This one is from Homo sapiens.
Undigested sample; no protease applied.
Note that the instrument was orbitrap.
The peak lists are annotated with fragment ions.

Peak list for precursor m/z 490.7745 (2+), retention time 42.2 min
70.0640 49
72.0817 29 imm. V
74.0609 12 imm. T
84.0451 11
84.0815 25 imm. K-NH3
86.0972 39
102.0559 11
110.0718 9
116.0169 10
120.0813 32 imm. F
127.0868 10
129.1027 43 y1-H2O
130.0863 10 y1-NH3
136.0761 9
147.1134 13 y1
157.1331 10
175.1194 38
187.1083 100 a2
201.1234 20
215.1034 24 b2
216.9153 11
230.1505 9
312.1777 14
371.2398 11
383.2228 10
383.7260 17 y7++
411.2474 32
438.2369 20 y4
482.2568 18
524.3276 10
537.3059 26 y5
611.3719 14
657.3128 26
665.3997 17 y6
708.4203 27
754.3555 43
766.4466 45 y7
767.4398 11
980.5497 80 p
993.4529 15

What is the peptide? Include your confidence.
DVTKVFGSK (prob. 99%)

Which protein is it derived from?
Chitinase domain-containing protein 1 (CHID1, Q9BWS9), residues 94 to 102.

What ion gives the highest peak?
The signal at m/z 187.1083 corresponds to a2, namely the first 2 residues (DV), charge 1+, minus CO.

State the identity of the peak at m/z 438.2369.
That peak, m/z 438.2369, is y4: the last 4 residues (FGSK), charge 1+.

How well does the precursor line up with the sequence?
A theoretical m/z of 490.7742 puts the error at +0.6 ppm.